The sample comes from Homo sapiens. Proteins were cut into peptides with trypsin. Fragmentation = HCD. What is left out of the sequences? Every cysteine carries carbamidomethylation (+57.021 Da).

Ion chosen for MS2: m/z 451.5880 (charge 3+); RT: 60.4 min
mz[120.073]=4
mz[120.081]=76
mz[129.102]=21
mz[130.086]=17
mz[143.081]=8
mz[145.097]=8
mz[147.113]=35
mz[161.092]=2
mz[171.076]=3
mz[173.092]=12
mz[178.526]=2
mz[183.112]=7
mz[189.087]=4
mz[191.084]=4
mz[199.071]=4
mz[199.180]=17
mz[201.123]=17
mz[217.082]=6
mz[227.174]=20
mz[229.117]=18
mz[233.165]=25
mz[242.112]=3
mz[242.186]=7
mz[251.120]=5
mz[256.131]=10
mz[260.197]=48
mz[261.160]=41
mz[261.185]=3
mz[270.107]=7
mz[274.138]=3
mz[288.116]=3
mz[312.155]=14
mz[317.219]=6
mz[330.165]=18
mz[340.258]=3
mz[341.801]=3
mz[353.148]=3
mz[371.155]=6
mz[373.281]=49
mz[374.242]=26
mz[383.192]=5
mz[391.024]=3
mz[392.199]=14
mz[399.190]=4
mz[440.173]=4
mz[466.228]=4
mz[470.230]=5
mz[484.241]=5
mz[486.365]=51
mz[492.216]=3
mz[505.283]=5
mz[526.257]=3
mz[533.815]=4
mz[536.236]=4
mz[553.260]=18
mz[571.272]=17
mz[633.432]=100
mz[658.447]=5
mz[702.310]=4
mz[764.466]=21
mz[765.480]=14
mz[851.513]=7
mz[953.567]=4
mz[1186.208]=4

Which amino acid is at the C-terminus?
Residue: lysine (K).

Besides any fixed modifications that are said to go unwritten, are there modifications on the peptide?
No.

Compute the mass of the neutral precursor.
Mass (neutral) 1351.742 Da, computed as (m/z − 1.00728) × 3.

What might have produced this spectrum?
LDTATSMFLLLK
Match confidence: 99%
Other possibilities: none

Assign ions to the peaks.
120.08 imm F, 129.10 y1-H2O, 130.09 y1-NH3, 145.10 TA-CO internal, 147.11 y1, 161.09 TS-CO internal, 171.08 TS-H2O internal, 173.09 TA internal, 189.09 TS internal, 199.07 DT-H2O internal, 199.18 LL-CO internal, 201.12 a2, 217.08 DT internal, 227.17 LL internal, 229.12 b2, 233.17 FL-CO internal, 242.19 y2-H2O, 256.13 TAT-H2O internal, 260.20 y2, 261.16 FL internal, 270.11 DTA-H2O internal, 274.14 TAT internal, 288.12 DTA internal, 312.16 b3-H2O, 317.22 y5²⁺, 330.17 b3, 340.26 LLL internal, 373.28 y3, 374.24 FLL internal, 383.19 b4-H2O, 392.20 MFL internal, 484.24 b5-H2O, 486.37 y4, 505.28 MFLL internal, 571.27 b6-H2O, 633.43 y5, 702.31 b7-H2O, 764.47 y6, 851.51 y7

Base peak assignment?
It is y5 at m/z 633.432: the last 5 residues (FLLLK), charge 1+.